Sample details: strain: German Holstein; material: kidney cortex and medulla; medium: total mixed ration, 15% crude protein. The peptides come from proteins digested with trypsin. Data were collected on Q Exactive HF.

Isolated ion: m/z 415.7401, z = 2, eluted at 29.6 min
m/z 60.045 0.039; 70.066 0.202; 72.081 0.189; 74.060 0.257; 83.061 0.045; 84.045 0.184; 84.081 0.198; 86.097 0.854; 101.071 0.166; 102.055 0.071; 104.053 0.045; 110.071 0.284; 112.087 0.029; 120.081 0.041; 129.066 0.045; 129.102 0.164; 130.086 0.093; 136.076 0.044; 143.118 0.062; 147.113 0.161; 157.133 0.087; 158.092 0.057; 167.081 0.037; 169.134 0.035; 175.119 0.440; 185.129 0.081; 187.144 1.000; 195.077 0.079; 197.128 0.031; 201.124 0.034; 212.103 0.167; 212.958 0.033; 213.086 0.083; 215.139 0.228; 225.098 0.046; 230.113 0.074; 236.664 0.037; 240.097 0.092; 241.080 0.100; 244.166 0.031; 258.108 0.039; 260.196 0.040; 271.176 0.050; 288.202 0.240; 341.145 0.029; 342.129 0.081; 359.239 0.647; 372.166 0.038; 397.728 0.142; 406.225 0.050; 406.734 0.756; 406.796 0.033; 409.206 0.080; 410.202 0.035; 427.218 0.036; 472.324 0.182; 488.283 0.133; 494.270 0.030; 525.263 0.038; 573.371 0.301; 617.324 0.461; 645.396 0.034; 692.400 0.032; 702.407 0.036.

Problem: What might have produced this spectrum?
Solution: QETLALR
Posterior probability: 98%

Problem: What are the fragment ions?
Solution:
mz,ion
187.144,internal TL-CO
86.097,imm(L/I)
406.734,parent-H2O 2+
359.239,y3
175.119,y1
573.371,y5
74.060,imm(T)
288.202,y2
215.139,internal TL
84.045,imm(E-H2O)
472.324,y4
101.071,a1
241.080,b2-NH3
240.097,b2-H2O
157.133,internal LA-CO
185.129,internal LA
342.129,b3-NH3
230.113,a2
102.055,imm(E)
158.092,y1-NH3
271.176,y2-NH3
258.108,b2
525.263,b5-H2O
236.664,y4 2+
702.407,y6
197.128,internal TL-H2O
112.087,imm(R-NH3)
341.145,b3-H2O